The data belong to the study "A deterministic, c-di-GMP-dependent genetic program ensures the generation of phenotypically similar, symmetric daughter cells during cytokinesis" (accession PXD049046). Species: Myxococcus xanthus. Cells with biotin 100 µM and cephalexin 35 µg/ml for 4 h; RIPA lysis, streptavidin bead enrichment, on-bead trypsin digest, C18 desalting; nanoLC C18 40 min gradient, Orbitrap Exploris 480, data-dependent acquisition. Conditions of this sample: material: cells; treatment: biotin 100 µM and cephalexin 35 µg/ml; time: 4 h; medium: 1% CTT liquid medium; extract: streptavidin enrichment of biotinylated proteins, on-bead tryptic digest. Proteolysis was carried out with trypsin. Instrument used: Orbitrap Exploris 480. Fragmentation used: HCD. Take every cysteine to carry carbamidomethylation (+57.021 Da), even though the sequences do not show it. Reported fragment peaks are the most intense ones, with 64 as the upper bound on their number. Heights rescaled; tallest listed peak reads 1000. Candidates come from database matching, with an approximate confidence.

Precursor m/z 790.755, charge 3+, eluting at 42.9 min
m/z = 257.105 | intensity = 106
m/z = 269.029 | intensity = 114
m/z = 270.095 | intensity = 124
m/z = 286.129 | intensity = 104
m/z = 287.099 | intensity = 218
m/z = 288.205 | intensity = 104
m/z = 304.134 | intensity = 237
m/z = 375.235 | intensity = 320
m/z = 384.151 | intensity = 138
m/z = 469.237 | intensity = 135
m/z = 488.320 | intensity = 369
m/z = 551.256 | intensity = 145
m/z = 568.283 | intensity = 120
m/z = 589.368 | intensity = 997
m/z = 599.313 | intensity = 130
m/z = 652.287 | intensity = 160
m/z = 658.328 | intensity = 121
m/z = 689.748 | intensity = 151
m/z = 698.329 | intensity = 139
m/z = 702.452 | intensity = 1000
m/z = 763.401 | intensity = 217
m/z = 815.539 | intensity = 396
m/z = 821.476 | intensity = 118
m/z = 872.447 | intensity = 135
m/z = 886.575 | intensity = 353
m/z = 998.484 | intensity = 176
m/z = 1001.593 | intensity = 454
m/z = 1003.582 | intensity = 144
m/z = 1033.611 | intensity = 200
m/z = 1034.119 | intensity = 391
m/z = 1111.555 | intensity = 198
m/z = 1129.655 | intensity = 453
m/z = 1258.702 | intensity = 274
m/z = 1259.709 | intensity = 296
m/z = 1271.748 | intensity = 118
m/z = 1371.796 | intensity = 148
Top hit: DGNPIATSELLEQDALLTLSIR with an M+1 precursor - 90%
Intensity explained: 70%
Cleavages seen: 14 of 21
Precursor neutral mass: 2369.243 Da (M+1 peak)
Order taken from the database: D1-N3, I5-A6, T7-L10, I21-R22
Identified fragments: [(288.205, "y2"), (375.235, "y3"), (488.320, "y4"), (589.368, "y5"), (702.452, "y6"), (815.539, "y7"), (886.575, "y8"), (1001.593, "y9"), (1129.655, "y10"), (1258.702, "y11"), (1371.796, "y12"), (287.099, "b3"), (384.151, "b4"), (568.283, "b6"), (998.484, "b10"), (1111.555, "b11"), (551.256, "b6-NH3"), (652.287, "b7-NH3"), (1259.709, "y11 iso1")]